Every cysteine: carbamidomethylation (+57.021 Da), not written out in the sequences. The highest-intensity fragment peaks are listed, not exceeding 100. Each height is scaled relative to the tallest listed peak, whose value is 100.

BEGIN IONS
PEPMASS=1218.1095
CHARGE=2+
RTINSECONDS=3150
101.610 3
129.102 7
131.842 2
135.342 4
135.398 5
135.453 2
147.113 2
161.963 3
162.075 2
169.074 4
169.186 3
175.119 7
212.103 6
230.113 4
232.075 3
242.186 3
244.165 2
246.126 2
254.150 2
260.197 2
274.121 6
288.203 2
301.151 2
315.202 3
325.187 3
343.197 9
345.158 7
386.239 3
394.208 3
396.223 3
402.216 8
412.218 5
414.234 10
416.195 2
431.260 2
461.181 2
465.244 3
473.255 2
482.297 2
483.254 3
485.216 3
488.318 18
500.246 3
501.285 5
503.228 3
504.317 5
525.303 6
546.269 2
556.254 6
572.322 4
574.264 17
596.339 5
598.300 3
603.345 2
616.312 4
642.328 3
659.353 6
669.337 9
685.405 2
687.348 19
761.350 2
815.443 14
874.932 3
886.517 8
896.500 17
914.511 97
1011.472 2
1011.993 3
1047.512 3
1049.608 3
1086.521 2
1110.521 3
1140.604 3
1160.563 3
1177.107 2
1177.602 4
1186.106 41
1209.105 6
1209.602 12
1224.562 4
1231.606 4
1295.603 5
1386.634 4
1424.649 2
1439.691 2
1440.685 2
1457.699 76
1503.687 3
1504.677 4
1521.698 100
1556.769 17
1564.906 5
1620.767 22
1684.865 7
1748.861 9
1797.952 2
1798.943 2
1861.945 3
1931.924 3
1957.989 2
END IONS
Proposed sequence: ASALACLKVPEANSSWM[+15.9949]DTVIR 99%
Formula: C104H171N29O34S2; Calculated mass: 2434.1985 Da; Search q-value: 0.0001; Organism: Homo sapiens; Neutral mass: 2434.204 Da
Peak annotations: 175.119 is y1 | 288.203 is y2 | 488.318 is y4 | 603.345 is y5 | 1110.521 is y9 | 1224.562 is y10 | 1295.603 is y11 | 1424.649 is y12 | 1521.698 is y13 | 761.350 is y13 2+ | 1620.767 is y14 | 1748.861 is y15 | 874.932 is y15 2+ | 1861.945 is y16 | 230.113 is b3 | 343.197 is b4 | 414.234 is b5 | 574.264 is b6 | 687.348 is b7 | 815.443 is b8 | 914.511 is b9 | 1140.604 is b11 | 1160.563 is y10-CH4SO | 1231.606 is y11-CH4SO | 1457.699 is y13-CH4SO | 1503.687 is y13-H2O | 1504.677 is y13-NH3 | 1556.769 is y14-CH4SO | 1684.865 is y15-CH4SO | 1797.952 is y16-CH4SO | 1957.989 is y17-CH4SO | 212.103 is b3-H2O | 325.187 is b4-H2O | 396.223 is b5-H2O | 556.254 is b6-H2O | 669.337 is b7-H2O | 896.500 is b9-H2O | 315.202 is a4 | 386.239 is a5 | 546.269 is a6 | 659.353 is a7 | 886.517 is a9 | 1186.106 is parent-CH4SO 2+ | 1209.105 is parent-H2O 2+ | 1209.602 is parent-NH3 2+ | 232.075 is internal AC | 242.186 is internal LK | 246.126 is internal CL-CO | 274.121 is internal CL | 345.158 is internal LAC | 402.216 is internal CLK | 416.195 is internal ALAC | 473.255 is internal ACLK | 501.285 is internal CLKV | 1798.943 is y16-CH4SO iso1

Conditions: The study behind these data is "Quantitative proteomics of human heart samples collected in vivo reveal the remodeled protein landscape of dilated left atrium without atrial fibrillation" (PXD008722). The biological material was derived from Homo sapiens. Conditions of this sample: material: right atrium biopsy; clinical group: mitral valve regurgitation; fraction: 4. Proteolysis: trypsin. Mass spectrometer: Q Exactive. Fragmentation method: HCD.